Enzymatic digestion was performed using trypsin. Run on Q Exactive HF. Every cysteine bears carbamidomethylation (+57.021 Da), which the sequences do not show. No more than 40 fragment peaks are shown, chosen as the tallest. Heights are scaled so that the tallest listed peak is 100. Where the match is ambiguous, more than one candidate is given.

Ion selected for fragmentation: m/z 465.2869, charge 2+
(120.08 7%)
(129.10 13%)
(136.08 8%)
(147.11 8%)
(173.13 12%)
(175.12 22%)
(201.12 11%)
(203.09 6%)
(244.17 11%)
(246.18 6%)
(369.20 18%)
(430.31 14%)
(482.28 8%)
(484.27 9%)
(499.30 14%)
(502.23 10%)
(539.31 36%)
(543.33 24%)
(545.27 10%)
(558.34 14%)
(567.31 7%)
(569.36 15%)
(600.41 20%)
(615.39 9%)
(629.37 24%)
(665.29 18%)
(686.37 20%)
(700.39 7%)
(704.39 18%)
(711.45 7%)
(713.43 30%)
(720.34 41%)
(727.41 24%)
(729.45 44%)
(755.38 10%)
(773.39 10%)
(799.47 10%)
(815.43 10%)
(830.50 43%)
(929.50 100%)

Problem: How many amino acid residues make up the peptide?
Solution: Peptide length = 9 residues.

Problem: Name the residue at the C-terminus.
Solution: The residue is lysine (K).

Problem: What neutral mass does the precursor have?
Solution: With 1.00728 as the proton mass, (m/z − 1.00728) × 2 = 928.559 Da.

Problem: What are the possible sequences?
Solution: VTEAVALVK 0.99

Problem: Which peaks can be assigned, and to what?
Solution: y_1 +K (147.11), y_4 +ALV (430.31), y_6 +AV (600.41), y_7 +E (729.45), y_8 +T (830.50), b_2 +VT (201.12), y_1-18 (129.10), y_7-18 (711.45), a_2 (173.13)